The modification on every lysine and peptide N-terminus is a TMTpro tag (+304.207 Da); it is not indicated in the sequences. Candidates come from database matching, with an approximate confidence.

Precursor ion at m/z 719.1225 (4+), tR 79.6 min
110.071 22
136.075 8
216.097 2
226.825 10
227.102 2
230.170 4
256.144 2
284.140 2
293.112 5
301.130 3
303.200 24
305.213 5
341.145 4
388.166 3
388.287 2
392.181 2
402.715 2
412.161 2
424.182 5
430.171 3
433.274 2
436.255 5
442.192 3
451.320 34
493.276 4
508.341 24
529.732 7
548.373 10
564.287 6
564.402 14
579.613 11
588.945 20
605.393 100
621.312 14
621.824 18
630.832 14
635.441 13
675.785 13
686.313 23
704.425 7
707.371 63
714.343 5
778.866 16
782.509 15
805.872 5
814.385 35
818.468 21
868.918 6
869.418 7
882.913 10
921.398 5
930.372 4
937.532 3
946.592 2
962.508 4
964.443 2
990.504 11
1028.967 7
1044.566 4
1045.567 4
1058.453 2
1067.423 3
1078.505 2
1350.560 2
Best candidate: MGVDPWHNWEAHYEVLPGK (confident)
Explained intensity: 68%
Measured neutral mass: 2872.461 Da
Order taken from the database: V3-D4, P5-W6
Peaks accounted for:
| m/z | ion |
|---|---|
| 110.071 | imm H |
| 136.075 | imm Y |
| 256.144 | int(PW-CO) |
| 284.140 | int(PW) |
| 293.112 | int(YE) |
| 301.130 | int(NW) |
| 303.200 | y3^2+ |
| 305.213 | whole tag |
| 392.181 | int(YEV) |
| 412.161 | int(NWE-H2O) |
| 430.171 | int(NWE) |
| 436.255 | b1 |
| 451.320 | y1 |
| 493.276 | b2 |
| 508.341 | y2 |
| 564.287 | b7^2+ |
| 588.945 | b12^3+ |
| 605.393 | y3 |
| 621.312 | b8^2+ |
| 686.313 | b14^3+ |
| 707.371 | b4 |
| 714.343 | b9^2+ |
| 778.866 | b10^2+ |
| 805.872 | b11-NH3^2+ |
| 814.385 | b11^2+ |
| 882.913 | b12^2+ |
| 946.592 | y6 |
| 962.508 | a6 |
| 964.443 | b13^2+ |
| 990.504 | b6 |
| 1028.967 | b14^2+ |
| 1078.505 | b15^2+ |

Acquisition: The peptides come from proteins digested with trypsin. Spectrometer: Orbitrap Fusion Lumos.